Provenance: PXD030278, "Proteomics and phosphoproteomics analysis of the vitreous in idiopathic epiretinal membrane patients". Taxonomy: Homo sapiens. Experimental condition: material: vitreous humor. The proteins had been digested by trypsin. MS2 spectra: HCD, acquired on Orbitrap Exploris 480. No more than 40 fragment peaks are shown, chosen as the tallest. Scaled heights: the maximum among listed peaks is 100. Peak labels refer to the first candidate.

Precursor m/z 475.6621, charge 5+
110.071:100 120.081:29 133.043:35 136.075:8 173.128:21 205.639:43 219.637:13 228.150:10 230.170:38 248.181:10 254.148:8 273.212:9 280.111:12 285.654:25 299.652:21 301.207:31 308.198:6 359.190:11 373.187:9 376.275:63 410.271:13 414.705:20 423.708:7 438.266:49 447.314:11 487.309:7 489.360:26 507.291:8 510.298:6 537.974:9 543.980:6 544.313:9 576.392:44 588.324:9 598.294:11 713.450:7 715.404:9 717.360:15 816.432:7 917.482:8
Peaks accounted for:
| m/z | ion |
|---|---|
| 376.275 | y1 |
| 489.360 | y2 |
| 576.392 | y3 |
| 713.450 | y4 |
| 715.404 | y8++ |
| 510.298 | y9+++ |
| 543.980 | y10+++ |
| 301.207 | b1 |
| 438.266 | b2 |
| 219.637 | b2++ |
| 598.294 | b3 |
| 299.652 | b3++ |
| 373.187 | b4++ |
| 423.708 | b5++ |
| 414.705 | b5-H2O++ |
| 273.212 | a1 |
| 410.271 | a2 |
| 487.309 | int(K[+229.1629]E) |
| 717.360 | int(DDK[+229.1629]E) |
| 110.071 | imm(H) |
| 120.081 | imm(F) |
| 133.043 | imm(C(cam)) |
| 230.170 | tag ion |
| 544.313 | y10+++ 13C |
ID: [+229.1629]-AHC[+57.0215]FTVDDK[+229.1629]EHSIK[+229.1629]
Reliability: 99%
Modified residues: a TMT 6/10/11-plex tag on the N-terminus, carbamidomethylation on C3, a TMT 6/10/11-plex tag on K9 and a TMT 6/10/11-plex tag on K14; Molecular formula: C96[13C]12H171N24[15N]3O30S; Theoretical neutral mass: 2373.2720 Da; Share of listed intensity explained: 74%; Cleavages seen: 10 of 13; Protein match: Complement factor B (CFB, P00751); Protein positions: 525-538; Organism: Homo sapiens; Observed mass: 2373.274 Da; Order not shown by the fragments: D7-E10